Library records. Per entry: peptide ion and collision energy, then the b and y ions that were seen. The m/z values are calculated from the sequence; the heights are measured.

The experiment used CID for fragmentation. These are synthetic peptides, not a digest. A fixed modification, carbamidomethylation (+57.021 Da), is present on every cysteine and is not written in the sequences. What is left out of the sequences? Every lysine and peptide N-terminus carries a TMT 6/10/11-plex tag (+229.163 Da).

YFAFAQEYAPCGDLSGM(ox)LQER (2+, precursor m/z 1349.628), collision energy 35
393.23, 4 b1
540.30, 15 b2
611.34, 23 b3
758.41, 31 b4
829.44, 27 b5
949.48, 23 y8
957.50, 31 b6
1086.55, 58 b7
1121.53, 4 y10
1249.61, 65 b8
1320.65, 100 b9
1378.61, 46 y12
1449.65, 19 y13
1612.71, 15 y14
1741.75, 8 y15
1749.78, 27 b13
1862.86, 4 b14
1869.81, 4 y16
1940.85, 8 y17

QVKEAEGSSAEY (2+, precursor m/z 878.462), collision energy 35
358.23, 4 b1
457.30, 3 b2
572.34, 25 b6++
600.85, 6 b7++
644.37, 16 b8++
687.89, 27 b9++
723.40, 28 b10++
787.92, 100 b11++
813.33, 1 y8
814.56, 5 b3
943.60, 6 b4
1014.63, 4 b5
1143.68, 7 b6
1200.70, 2 b7
1287.73, 2 b8
1299.63, 4 y10
1398.69, 4 y11
1445.80, 1 b10

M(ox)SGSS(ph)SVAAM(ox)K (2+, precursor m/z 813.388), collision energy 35
376.28, 1 y1
594.35, 1 y3
665.39, 2 y4
764.45, 100 y5
851.49, 3 y6

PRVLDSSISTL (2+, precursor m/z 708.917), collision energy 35
233.15, 7 y2
320.18, 2 y3
405.76, 66 b5++
449.27, 7 b6++
483.32, 16 b2
492.79, 32 b7++
520.30, 2 y5
545.81, 2 y10++
549.33, 68 b8++
582.39, 5 b3
592.85, 100 b9++
607.33, 11 y6
643.37, 93 b10++
695.48, 14 b4
810.50, 48 b5
897.54, 5 b6
984.57, 23 b7
1097.65, 59 b8
1184.68, 20 b9
1285.73, 2 b10

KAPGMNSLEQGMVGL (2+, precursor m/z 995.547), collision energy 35
572.83, 4 b7++
587.43, 12 b1
604.31, 1 y6
629.37, 7 b8++
658.47, 13 b2
693.89, 18 b9++
733.35, 1 y7
757.92, 29 b10++
786.43, 68 b11++
812.54, 1 b4
851.95, 94 b12++
901.49, 100 b13++
930.00, 42 b14++
943.58, 4 b5
1057.62, 4 b6
1144.65, 4 b7
1257.74, 6 b8
1332.63, 5 y13
1386.78, 9 b9
1403.67, 2 y14
1514.84, 2 b10

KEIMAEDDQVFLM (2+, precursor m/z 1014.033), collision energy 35
580.84, 3 b6++
587.43, 2 b1
638.35, 21 b7++
695.87, 44 b8++
716.47, 3 b2
759.90, 74 b9++
809.43, 95 b10++
829.55, 3 b3
882.97, 100 b11++
939.51, 45 b12++
960.60, 4 b4
1031.63, 3 b5
1160.67, 3 b6
1275.70, 5 b7
1390.73, 6 b8
1518.79, 3 b9
1617.86, 3 b10